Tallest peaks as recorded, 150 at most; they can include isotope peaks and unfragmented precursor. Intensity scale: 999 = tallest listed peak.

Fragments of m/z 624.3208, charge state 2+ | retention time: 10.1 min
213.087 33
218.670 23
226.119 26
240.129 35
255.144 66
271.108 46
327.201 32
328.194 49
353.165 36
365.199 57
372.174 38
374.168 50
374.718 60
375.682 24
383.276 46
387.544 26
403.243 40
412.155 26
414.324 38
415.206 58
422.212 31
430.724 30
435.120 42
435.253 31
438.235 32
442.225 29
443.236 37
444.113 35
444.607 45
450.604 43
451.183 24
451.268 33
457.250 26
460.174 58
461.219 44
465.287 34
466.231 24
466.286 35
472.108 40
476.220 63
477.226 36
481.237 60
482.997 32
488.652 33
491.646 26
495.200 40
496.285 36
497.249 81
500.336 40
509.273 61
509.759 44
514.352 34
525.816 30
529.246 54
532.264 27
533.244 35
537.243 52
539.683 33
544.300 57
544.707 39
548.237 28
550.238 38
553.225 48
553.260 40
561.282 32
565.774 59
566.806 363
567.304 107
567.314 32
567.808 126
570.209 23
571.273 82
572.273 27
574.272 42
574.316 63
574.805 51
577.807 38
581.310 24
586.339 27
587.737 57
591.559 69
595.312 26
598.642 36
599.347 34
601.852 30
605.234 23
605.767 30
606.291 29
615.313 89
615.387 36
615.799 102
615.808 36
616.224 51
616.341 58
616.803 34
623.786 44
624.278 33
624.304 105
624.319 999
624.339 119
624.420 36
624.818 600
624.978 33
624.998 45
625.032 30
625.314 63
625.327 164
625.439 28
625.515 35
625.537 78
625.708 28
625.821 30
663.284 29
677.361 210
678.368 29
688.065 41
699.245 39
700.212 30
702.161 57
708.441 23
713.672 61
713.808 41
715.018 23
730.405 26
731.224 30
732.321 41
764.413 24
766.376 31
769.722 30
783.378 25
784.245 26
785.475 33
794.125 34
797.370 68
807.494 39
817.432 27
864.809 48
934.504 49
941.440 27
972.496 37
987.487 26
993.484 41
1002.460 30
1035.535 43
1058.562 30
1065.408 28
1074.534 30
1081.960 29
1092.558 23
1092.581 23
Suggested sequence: DPTKEPEPVVH - 99%
Mods: none; Molecular formula: C55H86N14O19; Share of listed intensity explained: 41%; Cleavages seen: 8 of 10; Order taken from the database: P6-E7, P8-V9
Matched peaks: b2 213.087; y2 255.144; internal PTK 327.201; b4 442.225; y4 451.268; b9^2 497.249; y9-H2O^2 509.273; y9-NH3^2 509.759; b5-H2O 553.260; y10^2 566.806; y10^2 isotope 567.304; y10^2 2nd isotope 567.808; b5 571.273; b5 isotope 572.273; p-H2O^2 615.313; p-NH3^2 615.799; p^2 624.319; p^2 isotope 624.818; y6 677.361; y6 isotope 678.368; b7 797.370; y8 934.504; b9 993.484; y9 1035.535; b10-H2O 1074.534; b10 1092.558

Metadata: Source organism: Mus musculus. Endogenous peptide extraction from mouse plasma (6 µL equivalent) and organs (400 µg equivalent); timsTOF HT LC-MS with DDA and DIA acquisition; some liver DDA runs compare precursor charge ranges 1-5 and 2-5. Sample details: material: muscle; extract: endogenous peptide extract. Measurement was carried out with no protease digestion. Instrument used: timsTOF HT.